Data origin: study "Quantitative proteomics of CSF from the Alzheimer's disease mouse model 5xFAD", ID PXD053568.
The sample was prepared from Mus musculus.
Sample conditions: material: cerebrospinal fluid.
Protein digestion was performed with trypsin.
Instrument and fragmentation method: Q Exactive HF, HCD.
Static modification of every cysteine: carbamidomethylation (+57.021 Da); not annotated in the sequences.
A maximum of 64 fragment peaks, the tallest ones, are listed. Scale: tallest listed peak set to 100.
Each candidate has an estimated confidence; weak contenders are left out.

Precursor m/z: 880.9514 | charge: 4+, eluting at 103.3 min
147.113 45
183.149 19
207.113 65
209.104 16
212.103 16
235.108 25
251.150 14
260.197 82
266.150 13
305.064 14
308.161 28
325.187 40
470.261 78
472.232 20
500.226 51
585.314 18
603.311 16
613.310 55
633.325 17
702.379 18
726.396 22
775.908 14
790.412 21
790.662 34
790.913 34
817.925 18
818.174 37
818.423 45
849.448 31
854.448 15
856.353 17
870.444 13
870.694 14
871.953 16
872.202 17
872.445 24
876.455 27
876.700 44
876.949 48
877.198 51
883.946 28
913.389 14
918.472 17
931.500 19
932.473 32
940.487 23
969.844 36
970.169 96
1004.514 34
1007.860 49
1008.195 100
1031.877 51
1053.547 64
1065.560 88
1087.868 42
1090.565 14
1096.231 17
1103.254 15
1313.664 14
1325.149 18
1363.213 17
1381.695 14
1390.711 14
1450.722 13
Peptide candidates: unknown